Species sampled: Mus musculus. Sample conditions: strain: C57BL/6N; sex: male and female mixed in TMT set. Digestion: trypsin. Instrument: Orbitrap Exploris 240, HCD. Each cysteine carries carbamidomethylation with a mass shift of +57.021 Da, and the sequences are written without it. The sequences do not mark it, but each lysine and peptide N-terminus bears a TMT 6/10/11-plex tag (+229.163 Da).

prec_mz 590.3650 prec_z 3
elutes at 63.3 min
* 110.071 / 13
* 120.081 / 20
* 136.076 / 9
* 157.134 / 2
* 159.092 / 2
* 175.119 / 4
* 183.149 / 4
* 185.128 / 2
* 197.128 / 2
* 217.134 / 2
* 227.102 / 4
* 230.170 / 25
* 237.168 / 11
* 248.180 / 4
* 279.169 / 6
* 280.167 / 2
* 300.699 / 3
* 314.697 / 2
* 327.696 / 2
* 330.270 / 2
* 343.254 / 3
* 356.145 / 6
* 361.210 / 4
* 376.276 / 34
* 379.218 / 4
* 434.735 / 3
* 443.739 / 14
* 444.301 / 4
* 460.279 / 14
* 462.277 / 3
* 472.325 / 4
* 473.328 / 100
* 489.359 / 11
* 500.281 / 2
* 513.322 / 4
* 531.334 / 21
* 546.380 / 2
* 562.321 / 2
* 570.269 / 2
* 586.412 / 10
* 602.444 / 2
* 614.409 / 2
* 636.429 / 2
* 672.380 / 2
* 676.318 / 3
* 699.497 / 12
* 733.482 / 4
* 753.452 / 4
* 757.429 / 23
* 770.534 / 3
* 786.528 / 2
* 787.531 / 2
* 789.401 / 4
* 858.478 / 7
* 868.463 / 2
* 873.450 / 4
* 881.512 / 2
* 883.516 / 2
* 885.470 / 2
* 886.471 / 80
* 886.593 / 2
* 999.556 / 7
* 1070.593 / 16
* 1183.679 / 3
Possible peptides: {"LTSPEEIALLPK": "99%"}
Precursor mass error: -1.1 ppm
Intensity explained: 68%
Protein match: 5-formyltetrahydrofolate cyclo-ligase (Mthfsl, L7N466)
Location: 95-106
Order taken from the database: P4-E5
Peak identities:
  376.276 y1 +K
  473.328 y2 +P
  237.168 y2++
  586.412 y3 +L
  699.497 y4 +L
  770.534 y5 +A
  343.254 b1 +L
  444.301 b2 +T
  531.334 b3 +S
  757.429 b5 +PE
  886.471 b6 +E
  999.556 b7 +I
  1070.593 b8 +A
  1183.679 b9 +L
  513.322 b3-H2O
  868.463 b6-H2O
  858.478 a6
  157.134 internal IA-CO
  185.128 internal IA
  227.102 internal PE
  356.145 internal PEE
  230.170 tag ion